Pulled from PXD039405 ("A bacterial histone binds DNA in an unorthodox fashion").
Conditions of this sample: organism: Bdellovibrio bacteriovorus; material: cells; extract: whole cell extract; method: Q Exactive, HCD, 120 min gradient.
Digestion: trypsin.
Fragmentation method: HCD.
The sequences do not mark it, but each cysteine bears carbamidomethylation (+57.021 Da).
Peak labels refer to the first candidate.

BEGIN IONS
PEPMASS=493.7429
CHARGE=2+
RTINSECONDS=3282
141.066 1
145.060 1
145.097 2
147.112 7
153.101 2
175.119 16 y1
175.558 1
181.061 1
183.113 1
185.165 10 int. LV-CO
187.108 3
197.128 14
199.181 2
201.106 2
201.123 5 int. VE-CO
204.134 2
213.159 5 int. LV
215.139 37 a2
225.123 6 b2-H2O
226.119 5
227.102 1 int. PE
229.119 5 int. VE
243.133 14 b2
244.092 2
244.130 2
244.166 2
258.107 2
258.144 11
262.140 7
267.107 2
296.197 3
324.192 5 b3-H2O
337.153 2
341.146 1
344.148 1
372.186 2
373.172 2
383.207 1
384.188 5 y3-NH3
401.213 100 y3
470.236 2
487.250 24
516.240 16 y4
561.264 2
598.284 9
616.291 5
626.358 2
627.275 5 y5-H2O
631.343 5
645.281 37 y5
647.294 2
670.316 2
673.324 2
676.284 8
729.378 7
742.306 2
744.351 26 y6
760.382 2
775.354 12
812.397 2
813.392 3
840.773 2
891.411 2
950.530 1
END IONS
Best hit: ELVEDPER
Confidence: 0.99
Modified residues: none | Elemental formula: C41H67N11O17 | Calculated monoisotopic mass: 985.4716 Da | Explained intensity: 62% | Observed mass: 985.471 Da | Residues the ladder does not order: E1-L2, P6-E7